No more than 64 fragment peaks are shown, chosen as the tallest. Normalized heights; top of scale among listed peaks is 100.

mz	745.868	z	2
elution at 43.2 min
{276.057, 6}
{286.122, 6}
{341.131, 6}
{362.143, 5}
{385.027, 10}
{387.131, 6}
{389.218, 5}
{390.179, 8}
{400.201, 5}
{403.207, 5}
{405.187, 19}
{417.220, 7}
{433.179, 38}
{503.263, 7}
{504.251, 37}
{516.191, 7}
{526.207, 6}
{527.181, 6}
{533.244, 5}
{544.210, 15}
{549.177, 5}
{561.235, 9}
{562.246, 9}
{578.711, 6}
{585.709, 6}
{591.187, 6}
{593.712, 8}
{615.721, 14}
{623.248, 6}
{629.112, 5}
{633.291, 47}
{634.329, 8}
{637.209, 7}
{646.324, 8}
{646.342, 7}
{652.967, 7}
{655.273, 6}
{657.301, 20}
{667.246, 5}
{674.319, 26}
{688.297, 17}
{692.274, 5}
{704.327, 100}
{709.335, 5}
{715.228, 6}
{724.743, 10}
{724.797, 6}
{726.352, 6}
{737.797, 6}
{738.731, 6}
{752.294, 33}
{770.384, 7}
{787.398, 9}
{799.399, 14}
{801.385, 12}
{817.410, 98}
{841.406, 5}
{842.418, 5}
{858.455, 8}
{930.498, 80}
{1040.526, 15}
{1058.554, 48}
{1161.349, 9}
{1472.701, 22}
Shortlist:
1. GNNFQILAESQNR (99%)
PTMs: none; Formula: C62H99N21O22; Intensity explained: 65%; Bond coverage: 7 of 12; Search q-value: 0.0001; Protein match: Low-density lipoprotein receptor-related protein 2 (LRP2, F1N6H1); Species: Bos taurus
Peak labels:
ion	m/z
int. FQI	389.22
y7-H2O²⁺	400.20
a4	405.19
y3	417.22
b4	433.18
y4	504.25
a5	533.24
b5-NH3	544.21
b5	561.24
y5	633.29
a6	646.32
b6-NH3	657.30
b6	674.32
y6	704.33
b7-NH3	770.38
b7	787.40
y7-H2O	799.40
y7	817.41
b8-NH3	841.41
b8	858.46
y8	930.50
y9-H2O	1040.53
y9	1058.55

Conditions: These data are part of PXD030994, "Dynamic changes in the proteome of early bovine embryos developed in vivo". The sample was obtained from Bos taurus. Experimental condition: strain: Holstein (donor dams); material: pooled embryos; setting: developed in vivo; time: blastocyst. The proteins had been digested by trypsin. MS/MS acquired on timsTOF Pro.